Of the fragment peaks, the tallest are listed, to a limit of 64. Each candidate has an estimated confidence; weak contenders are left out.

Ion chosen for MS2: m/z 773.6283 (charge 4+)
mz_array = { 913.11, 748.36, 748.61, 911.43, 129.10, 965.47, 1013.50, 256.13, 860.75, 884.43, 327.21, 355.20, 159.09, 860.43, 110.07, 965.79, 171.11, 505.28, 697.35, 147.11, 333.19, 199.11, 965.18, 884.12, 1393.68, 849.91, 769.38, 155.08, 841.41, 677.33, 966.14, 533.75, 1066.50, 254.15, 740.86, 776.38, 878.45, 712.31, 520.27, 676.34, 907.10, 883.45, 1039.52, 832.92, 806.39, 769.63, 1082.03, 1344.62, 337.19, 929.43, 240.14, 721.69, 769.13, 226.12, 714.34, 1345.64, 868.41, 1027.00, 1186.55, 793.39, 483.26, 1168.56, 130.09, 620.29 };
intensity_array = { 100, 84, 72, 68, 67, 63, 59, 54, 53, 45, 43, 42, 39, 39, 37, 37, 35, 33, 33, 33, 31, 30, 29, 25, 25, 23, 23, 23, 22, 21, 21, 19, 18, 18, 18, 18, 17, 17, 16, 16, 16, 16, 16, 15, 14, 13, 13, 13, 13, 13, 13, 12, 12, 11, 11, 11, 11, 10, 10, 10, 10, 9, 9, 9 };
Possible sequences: {"TPGVSAGGSSQHPYTIASPGAEKYAGDTAWK": "99%"}
Chemical formula: C136H203N37O46; Mass error: +5.1 ppm; Intensity explained: 74%; Bonds covered: 22 of 30; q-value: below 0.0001; Taxon: Acididesulfobacillus acetoxydans; Precursor neutral mass: 3090.484 Da; Order taken from the database: T1-P2, S5-A6, G8-S9, S10-Q11, P13-Y14, P19-A21, G26-D27
Fragment assignments: 110.07 Imm-H, 129.10 y1-H2O, 130.09 y1-NH3, 147.11 y1, 155.08 int. PG, 159.09 Imm-W, 171.11 a2, 199.11 b2, 226.12 int. PGA, 254.15 int. PGV, 256.13 b3, 327.21 a4, 333.19 y2, 337.19 b4-H2O, 355.20 b4, 483.26 int. PGAEK, 505.28 y4, 520.27 y9++, 533.75 b12++, 677.33 y6, 697.35 y13++, 714.34 b9, 721.69 y20+++, 740.86 y14++, 748.36 y7, 769.13 precursor-H2O++++, 769.38 precursor-NH3++++, 769.63 precursor-NH3++++ 13C, 776.38 y15++, 793.39 y22+++, 806.39 b17++, 832.92 y16++, 841.41 y24+++, 849.91 b18++, 860.43 y25+++, 883.45 y17++, 911.43 y8, 913.11 y27+++, 929.43 b11, 1013.50 y19++, 1027.00 b22++, 1039.52 y9, 1066.50 b12, 1082.03 y20++, 1168.56 y10, 1344.62 b28++, 1393.68 y13

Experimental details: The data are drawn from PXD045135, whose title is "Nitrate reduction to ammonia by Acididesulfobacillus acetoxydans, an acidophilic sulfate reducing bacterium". The biological material was derived from Acididesulfobacillus acetoxydans. Conditions of this sample: strain: DSM 29876; material: cells; medium: anoxic basal medium with glycerol and yeast extract; time: mid-exponential phase; treatment: sulfate as electron acceptor (20 mM sulfate). The protease used was trypsin. MS instrument: Orbitrap Exploris 480 | fragmentation: HCD.